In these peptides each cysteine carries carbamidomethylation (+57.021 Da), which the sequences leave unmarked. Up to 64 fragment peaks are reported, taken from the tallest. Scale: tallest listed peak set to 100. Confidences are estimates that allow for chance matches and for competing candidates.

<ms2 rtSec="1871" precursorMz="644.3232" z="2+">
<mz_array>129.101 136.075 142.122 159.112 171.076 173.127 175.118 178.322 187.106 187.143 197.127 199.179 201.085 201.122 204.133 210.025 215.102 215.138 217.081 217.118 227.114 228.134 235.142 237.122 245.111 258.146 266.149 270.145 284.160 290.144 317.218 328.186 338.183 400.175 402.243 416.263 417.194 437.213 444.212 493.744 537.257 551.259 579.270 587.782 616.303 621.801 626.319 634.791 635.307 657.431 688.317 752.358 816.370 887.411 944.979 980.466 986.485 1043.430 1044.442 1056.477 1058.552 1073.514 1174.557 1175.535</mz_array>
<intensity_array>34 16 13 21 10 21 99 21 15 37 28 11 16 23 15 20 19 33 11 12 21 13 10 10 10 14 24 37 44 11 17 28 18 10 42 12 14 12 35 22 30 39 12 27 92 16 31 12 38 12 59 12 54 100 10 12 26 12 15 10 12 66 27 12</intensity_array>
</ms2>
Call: ITSVAQHNFDR
Confidence in the match: almost certain
Lower-ranked matches: nothing close
PTMs: none
Matched intensity: 51%
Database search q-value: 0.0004
Protein's organism: Methanococcus maripaludis
Precursor neutral mass: 1286.632 Da
Order not shown by the fragments: none
Fragment annotation:
159.112: internal SV-CO
175.118: y1
187.106: internal SV
187.143: a2
197.127: b2-H2O
215.138: b2
258.146: internal SVA
284.160: b3-H2O
290.144: y2
400.175: y6-NH3(2+)
437.213: y3
444.212: y7(2+)
493.744: y8(2+)
537.257: y9(2+)
551.259: y4
579.270: y10-NH3(2+)
587.782: y10(2+)
688.317: y5
816.370: y6
887.411: y7
986.485: y8
1056.477: y9-NH3
1073.514: y9
1174.557: y10

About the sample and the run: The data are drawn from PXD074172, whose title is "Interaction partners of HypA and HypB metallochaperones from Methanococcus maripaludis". Taxon: Methanococcus maripaludis. Conditions of this sample: material: Strep-Tactin affinity-purified protein complexes. The proteins underwent trypsin digestion. The mass spectrometer used for acquisition was Orbitrap Fusion Lumos.